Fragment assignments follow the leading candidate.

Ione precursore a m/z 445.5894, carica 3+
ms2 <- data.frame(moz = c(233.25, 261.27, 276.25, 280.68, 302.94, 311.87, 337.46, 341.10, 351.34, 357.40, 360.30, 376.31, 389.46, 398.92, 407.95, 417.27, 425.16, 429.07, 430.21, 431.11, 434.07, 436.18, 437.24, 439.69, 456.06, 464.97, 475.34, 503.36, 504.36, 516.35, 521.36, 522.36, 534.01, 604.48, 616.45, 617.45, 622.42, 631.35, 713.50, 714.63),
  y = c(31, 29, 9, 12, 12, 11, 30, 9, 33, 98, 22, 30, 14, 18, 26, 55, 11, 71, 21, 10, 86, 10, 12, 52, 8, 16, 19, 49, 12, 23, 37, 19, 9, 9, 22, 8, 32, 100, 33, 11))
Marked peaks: 233.25: b2-H2O+ | 261.27: b5++ | 276.25: y2+ | 311.87: b6++ | 357.40: y6++ | 360.30: b7++ | 389.46: y3+ | 407.95: y7++ or b8-H2O++ | 439.69: prec-H2O+++ | 464.97: y8++ or b9-H2O++ | 503.36: y4+ | 521.36: b5+ | 616.45: y5+ | 617.45: y5+ iso1 | 622.42: b6+ | 713.50: y6+ | 714.63: y6+ iso1
Top hit: HIGVNTPINITR
Posterior probability: 99%
Modified residues: none
Calculated mass: 1333.7466 Da
Share of listed intensity explained: 45%
Backbone bonds with an ion: 6 of 11

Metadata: Species in the dataset: Bathymodiolus thermophilus and Bathymodiolus azoricus. Sample conditions: material: gill tissue. The peptides result from digestion with trypsin. Fragment tolerance: 0.5 m/z.